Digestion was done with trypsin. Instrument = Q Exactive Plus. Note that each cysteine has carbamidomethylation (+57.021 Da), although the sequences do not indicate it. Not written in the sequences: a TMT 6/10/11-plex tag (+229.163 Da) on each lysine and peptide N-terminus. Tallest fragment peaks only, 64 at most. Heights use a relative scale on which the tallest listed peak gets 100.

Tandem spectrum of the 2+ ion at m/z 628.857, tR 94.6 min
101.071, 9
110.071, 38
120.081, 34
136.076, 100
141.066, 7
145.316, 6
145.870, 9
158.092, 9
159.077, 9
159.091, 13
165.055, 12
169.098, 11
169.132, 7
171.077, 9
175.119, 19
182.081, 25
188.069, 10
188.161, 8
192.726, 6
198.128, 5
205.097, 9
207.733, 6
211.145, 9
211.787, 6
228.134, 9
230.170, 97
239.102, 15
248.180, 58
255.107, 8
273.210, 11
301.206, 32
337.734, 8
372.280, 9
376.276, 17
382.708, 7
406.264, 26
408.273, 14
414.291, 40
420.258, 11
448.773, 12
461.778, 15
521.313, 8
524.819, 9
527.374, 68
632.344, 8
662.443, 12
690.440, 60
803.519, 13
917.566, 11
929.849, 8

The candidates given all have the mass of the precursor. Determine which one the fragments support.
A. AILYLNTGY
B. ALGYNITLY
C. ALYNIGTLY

AILYLNTGY, choice A. Counting the matched b and y ions gives 8 for A, 3 for B and 3 for C.

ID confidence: secure
Assignments:
ion	m/z
y1	182.081
y2	239.102
b1	301.206
b2	414.291
b3	527.374
b4	690.440
b5	803.519
b6	917.566
a1	273.210
a4	662.443
imm Y	136.076
cleaved tag	230.170